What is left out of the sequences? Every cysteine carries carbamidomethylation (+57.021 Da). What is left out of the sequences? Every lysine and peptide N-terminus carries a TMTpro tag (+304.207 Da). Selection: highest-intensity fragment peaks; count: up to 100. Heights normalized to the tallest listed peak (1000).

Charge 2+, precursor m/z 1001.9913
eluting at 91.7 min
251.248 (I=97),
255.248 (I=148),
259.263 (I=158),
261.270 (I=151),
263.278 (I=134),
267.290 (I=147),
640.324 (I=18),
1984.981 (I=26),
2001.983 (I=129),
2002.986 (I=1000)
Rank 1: YGDFQYCDQAK
How sure: tentative
Neutral mass: 2001.968 Da
Peak annotations: 640.324 -> b3, 2002.986 -> prec

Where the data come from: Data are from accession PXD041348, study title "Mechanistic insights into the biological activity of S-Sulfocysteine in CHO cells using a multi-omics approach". Source organism: Cricetulus griseus. Sample conditions: run type: fraction series; strain: CHO-K1 GS; material: cells; extract: tryptic peptides, high pH reversed-phase fraction; fraction: fraction 2. Proteins were subjected to digestion with trypsin. Instrument | timsTOF Pro.